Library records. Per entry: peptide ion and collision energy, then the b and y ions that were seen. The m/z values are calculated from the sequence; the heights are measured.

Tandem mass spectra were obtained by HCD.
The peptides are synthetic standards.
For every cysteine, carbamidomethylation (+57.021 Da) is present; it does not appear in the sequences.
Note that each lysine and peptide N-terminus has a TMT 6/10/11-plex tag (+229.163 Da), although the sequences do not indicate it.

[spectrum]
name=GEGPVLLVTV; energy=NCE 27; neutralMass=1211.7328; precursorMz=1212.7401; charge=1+
287.192 / 20 = b1;
416.234 / 160 = b2;
473.256 / 70 = b3;
570.308 / 20 = b4;
669.377 / 350 = b5;
740.492 / 20 = y7;
782.461 / 609 = b6;
797.513 / 20 = y8;
895.545 / 859 = b7;
994.613 / 999 = b8;
1095.661 / 310 = b9

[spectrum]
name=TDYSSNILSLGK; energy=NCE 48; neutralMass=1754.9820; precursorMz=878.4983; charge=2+
331.218 / 290 = b1;
376.276 / 130 = y1;
433.297 / 240 = y2;
446.245 / 999 = b2;
546.381 / 80 = y3;
609.308 / 170 = b3;
633.413 / 100 = y4;
696.340 / 150 = b4;
746.497 / 40 = y5;
783.372 / 130 = b5;
897.415 / 260 = b6;
1010.499 / 40 = b7;
1123.583 / 10 = b8

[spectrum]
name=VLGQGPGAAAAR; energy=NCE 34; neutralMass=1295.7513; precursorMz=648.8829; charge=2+
175.119 / 509 = y1;
246.156 / 40 = y2;
317.193 / 50 = y3;
329.239 / 999 = b1;
388.230 / 60 = y4;
442.323 / 430 = b2;
459.267 / 20 = y5;
499.344 / 160 = b3;
516.289 / 20 = y6;
613.342 / 150 = y7;
627.403 / 300 = b4;
670.363 / 280 = y8;
684.424 / 250 = b5;
798.422 / 80 = y9;
855.443 / 400 = y10;
909.536 / 100 = b8;
968.527 / 500 = y11;
980.573 / 80 = b9;
1051.610 / 80 = b10;
1122.647 / 90 = b11

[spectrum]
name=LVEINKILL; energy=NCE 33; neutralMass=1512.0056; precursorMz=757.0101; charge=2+
343.254 / 375 = b1;
442.323 / 225 = b2;
571.365 / 212 = b3;
578.379 / 487 = b6^2+;
634.921 / 986 = b7^2+;
684.449 / 112 = b4;
691.463 / 999 = b8^2+;
715.528 / 50 = y4;
798.492 / 50 = b5;
829.571 / 125 = y5;
942.655 / 100 = y6;
1071.698 / 137 = y7;
1170.766 / 187 = y8

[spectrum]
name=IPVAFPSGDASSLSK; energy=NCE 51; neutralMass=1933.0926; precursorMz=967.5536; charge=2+
343.254 / 999 = b1;
376.276 / 230 = y1;
440.307 / 200 = b2;
463.308 / 230 = y2;
539.375 / 160 = b3;
576.392 / 60 = y3;
610.413 / 70 = b4;
663.424 / 50 = y4;
750.456 / 40 = y5;
821.493 / 30 = y6

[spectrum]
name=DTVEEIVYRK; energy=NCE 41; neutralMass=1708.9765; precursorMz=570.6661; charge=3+
266.692 / 20 = y2^2+;
345.197 / 300 = b1;
348.224 / 40 = y3^2+;
376.276 / 519 = y1;
397.758 / 40 = y4^2+;
446.245 / 260 = b2;
454.300 / 410 = y5^2+;
518.821 / 270 = y6^2+;
532.377 / 10 = y2;
545.313 / 360 = b3;
583.343 / 70 = y7^2+;
632.877 / 90 = y8^2+;
667.861 / 80 = b9^2+;
674.356 / 599 = b4;
683.401 / 410 = y9^2+;
695.440 / 50 = y3;
794.509 / 80 = y4;
803.398 / 999 = b5;
907.593 / 40 = y5;
916.482 / 310 = b6;
1015.551 / 100 = b7;
1036.635 / 50 = y6;
1165.678 / 100 = y7;
1178.614 / 30 = b8

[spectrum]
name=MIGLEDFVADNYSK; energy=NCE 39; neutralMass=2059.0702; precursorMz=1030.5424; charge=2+
361.211 / 999 = b1;
376.276 / 410 = y1;
463.308 / 350 = y2;
474.295 / 420 = b2;
531.316 / 539 = b3;
626.371 / 200 = y3;
644.400 / 260 = b4;
740.414 / 539 = y4;
773.443 / 210 = b5;
855.441 / 190 = y5;
888.470 / 799 = b6;
926.478 / 230 = y6;
1025.547 / 100 = y7;
1035.538 / 290 = b7;
1134.607 / 210 = b8;
1172.615 / 180 = y8;
1205.644 / 60 = b9;
1287.642 / 110 = y9;
1320.671 / 150 = b10;
1416.684 / 70 = y10;
1434.714 / 80 = b11;
1586.790 / 80 = y12

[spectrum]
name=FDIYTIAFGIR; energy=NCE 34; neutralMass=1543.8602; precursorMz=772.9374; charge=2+
175.119 / 529 = y1;
288.203 / 30 = y2;
345.224 / 60 = y3;
377.239 / 300 = b1;
492.266 / 999 = b2;
563.330 / 100 = y5;
605.350 / 210 = b3;
676.414 / 60 = y6;
768.413 / 130 = b4;
777.462 / 110 = y7;
869.461 / 160 = b5;
940.525 / 150 = y8;
982.545 / 90 = b6;
1053.609 / 390 = y9;
1168.636 / 140 = y10;
1200.650 / 40 = b8;
1257.672 / 70 = b9;
1370.756 / 20 = b10

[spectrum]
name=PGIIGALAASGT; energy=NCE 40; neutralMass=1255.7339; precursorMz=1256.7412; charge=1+
327.223 / 20 = b1;
384.244 / 999 = b2;
497.328 / 819 = b3;
610.413 / 290 = b4;
667.434 / 539 = b5;
738.471 / 390 = b6;
851.555 / 150 = b7;
922.592 / 60 = b8;
993.629 / 10 = b9